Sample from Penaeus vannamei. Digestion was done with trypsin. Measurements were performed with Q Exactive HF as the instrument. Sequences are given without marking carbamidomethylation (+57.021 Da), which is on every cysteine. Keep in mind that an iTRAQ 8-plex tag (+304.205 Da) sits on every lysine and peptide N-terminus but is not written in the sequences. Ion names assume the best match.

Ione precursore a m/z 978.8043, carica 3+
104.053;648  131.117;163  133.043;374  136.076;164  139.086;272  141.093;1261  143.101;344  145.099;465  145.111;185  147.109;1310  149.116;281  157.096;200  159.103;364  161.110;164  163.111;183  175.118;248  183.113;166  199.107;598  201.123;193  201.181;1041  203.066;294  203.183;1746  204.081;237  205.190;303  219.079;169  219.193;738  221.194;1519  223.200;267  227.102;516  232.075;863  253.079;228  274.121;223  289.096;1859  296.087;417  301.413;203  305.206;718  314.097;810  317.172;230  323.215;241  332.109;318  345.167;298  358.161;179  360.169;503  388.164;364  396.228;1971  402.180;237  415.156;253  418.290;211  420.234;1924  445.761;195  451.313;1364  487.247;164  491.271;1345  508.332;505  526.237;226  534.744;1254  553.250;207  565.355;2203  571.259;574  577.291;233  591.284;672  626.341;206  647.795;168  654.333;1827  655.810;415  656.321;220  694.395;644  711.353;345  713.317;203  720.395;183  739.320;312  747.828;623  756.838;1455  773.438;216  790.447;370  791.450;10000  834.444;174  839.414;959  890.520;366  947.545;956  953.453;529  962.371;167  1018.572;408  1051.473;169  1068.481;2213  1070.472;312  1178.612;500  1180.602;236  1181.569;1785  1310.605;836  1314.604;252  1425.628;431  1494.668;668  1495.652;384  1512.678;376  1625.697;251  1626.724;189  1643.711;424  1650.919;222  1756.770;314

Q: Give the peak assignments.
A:
mz,ion
104.05,imm. M
133.04,imm. C(cam)
136.08,imm. Y
157.10,internal GV
199.11,internal PE-CO
203.07,internal DS
219.08,internal SM
227.10,internal PE
232.08,internal CA
274.12,internal IC
289.10,internal CAG
396.23,y5++
415.16,internal GQND
420.23,b1
445.76,y6++
451.31,y1
491.27,b2
508.33,y2
565.36,y3
626.34,a3
654.33,b3
694.40,y4
711.35,b4
773.44,y5-H2O
791.45,y5
839.41,b5
890.52,y6
947.55,y7
953.45,b6
1018.57,y8
1068.48,b7
1178.61,y9
1181.57,b8
1310.61,b9
1425.63,b10
1494.67,b11-H2O
1495.65,b11-NH3
1512.68,b11
1625.70,b12-H2O
1643.71,b12
1756.77,b13

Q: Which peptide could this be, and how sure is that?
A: DAYGQNDIEDSMICAGVPEGGK [99%]

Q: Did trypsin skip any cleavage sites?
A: No site was missed.